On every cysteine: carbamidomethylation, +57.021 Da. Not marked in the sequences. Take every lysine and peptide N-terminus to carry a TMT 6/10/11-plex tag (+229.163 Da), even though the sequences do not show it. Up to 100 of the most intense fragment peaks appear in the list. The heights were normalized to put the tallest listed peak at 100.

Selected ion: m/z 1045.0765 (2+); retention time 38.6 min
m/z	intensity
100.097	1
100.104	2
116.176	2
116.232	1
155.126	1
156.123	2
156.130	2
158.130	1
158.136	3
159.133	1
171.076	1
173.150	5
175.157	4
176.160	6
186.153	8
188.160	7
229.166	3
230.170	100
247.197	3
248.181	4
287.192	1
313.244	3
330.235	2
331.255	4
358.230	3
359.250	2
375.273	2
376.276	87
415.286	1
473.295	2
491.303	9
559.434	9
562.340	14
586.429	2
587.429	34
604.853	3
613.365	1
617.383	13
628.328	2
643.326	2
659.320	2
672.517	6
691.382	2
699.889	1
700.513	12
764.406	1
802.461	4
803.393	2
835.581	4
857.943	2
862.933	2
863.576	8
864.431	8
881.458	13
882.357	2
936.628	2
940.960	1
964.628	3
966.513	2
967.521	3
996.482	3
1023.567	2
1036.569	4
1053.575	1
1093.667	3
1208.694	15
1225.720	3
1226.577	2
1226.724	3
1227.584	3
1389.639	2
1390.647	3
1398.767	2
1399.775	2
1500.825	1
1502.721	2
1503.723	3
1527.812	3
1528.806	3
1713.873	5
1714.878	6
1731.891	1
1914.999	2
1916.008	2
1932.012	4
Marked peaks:
ion	m/z
y1 +K	376.276
y2 +D	491.303
y3 +A	562.340
y4 +E	691.382
y5 +W(kyn)	881.458
y6 +D	996.482
y8 +TE	1226.577
y9 +Y	1389.639
y10 +L	1502.721
b1 +K	587.429
b2 +L	700.513
b3 +Y	863.576
b4 +T	964.628
b5 +E	1093.667
b6 +D	1208.694
b6(2+)	604.853
b7 +W(kyn)	1398.767
b7(2+)	699.889
b8 +E	1527.812
b8(2+)	764.406
b10 +AD	1713.873
y1-NH3	359.250
y2-H2O	473.295
y5-NH3	864.431
a1	559.434
a2	672.517
a3	835.581
a4	936.628
precursor-NH3(2+)	1036.569
intact tag	230.170
y8 iso1	1227.584
y9 iso1	1390.647
b7 iso1	1399.775
y10 iso1	1503.723
b8 iso1	1528.806
b10 iso1	1714.878
Call: KLYTEDW(kyn)EADK
Probability: 90%
Runners-up: -
Chemical formula: C86[13C]12H152N17[15N]3O29; Monoisotopic mass: 2088.1348 Da; Error: +1.8 ppm; Explained intensity: 74%; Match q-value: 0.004; Observed mass: 2088.138 Da; Order not fixed by the main ion series: none

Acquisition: Sample source (organism): Mus musculus. Sample conditions: strain: C57BL/6 background; material: tibialis anterior muscle; health: mixed: healthy and Duchenne muscular dystrophy models; time: 16 weeks of age; multiplexed genotypes: wild type, mdx, mdx52 (3 mice each); fraction: IEF fraction 46. Proteins were cut into peptides with trypsin. Which instrument and fragmentation? Q Exactive and HCD.